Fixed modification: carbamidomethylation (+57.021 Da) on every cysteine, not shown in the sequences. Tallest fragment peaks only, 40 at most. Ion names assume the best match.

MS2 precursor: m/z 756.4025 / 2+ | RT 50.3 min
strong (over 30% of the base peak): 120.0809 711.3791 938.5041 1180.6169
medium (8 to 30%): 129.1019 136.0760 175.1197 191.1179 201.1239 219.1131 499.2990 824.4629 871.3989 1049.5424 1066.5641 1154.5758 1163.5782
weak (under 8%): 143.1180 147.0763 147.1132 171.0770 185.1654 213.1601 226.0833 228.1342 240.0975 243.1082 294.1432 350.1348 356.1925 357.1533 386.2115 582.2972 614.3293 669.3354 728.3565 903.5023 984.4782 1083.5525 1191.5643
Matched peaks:
y7	711.3791
y9	938.5041
imm(F)	120.0809
y11	1180.6169
y5	499.2990
y8	824.4629
b2	219.1131
y10	1066.5641
a2	191.1179
y1	175.1197
y10-NH3	1049.5424
y11-NH3	1163.5782
NQ internal	243.1082
y4	386.2115
LN internal	228.1342
y6	614.3293
y7++	356.1925
NQN internal	357.1533
y11-NH3++	582.2972
Proposed sequence: FALNQNLPDLGGPR [0.99]
Modifications: none
Elemental formula: C67H106N20O20
Precursor mass error: +0.8 ppm
Explained intensity: 74%
Bonds covered: 10 of 13
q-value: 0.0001
Protein's organism: Homo sapiens

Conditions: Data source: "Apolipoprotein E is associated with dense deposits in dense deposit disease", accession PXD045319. Sample: Homo sapiens. Peptides were produced with trypsin as the protease.